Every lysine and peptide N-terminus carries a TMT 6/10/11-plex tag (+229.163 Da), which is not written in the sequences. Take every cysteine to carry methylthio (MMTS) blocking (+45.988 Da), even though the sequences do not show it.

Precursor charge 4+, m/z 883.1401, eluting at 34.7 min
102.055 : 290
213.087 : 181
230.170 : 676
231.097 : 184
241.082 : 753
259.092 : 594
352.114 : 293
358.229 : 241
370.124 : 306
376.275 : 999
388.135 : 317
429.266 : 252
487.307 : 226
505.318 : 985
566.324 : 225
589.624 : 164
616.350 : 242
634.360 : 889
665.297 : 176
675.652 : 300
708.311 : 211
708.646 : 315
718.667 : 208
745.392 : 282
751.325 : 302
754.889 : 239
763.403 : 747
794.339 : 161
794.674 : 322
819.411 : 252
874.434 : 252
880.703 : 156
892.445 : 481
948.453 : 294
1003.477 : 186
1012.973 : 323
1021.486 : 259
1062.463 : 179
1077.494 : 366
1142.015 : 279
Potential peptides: {"QAHS(ph)EEEKEEEEEEEEEQEEEK": 0.98}
PTMs: phosphorylation on S4 | Formula: C133[13C]12H225N31[15N]3O65P | Bonds covered: 11 of 21 | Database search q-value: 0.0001 | Protein: Histidine-rich calcium-binding protein (Hrc, Q9WVE4) | Neutral mass: 3528.531 Da
Interpreted peaks:
376.275	y1
505.318	y2
634.360	y3
763.403	y4
358.229	b1
429.266	b2
566.324	b3
665.297	b12^3
708.311	b13^3
751.325	b14^3
794.339	b15^3
487.307	y2-18
616.350	y3-18
745.392	y4-18
874.434	y5-17
1003.477	y6-17
754.889	b9-98^2
819.411	b10-98^2
948.453	b12-98^2
1012.973	b13-98^2
1077.494	b14-98^2
1142.015	b15-98^2
231.097	int EE-28
241.082	int EE-18
259.092	int EE
370.124	int EEE-18
388.135	int EEE
102.055	immonium E
230.170	cleaved tag
708.646	b13^3 iso1
794.674	b15^3 iso1

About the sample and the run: The sample comes from Mus musculus. Recorded for this sample: strain: C57BL/6J; material: quadriceps muscle; extract: TiO2 phosphopeptide enrichment (acetyl-lysine flow-through); sex: male; mixed groups: young, aged, aged + Corylin, pooled reference. Protein digestion was performed with trypsin. Acquisition instrument: Orbitrap Fusion Lumos.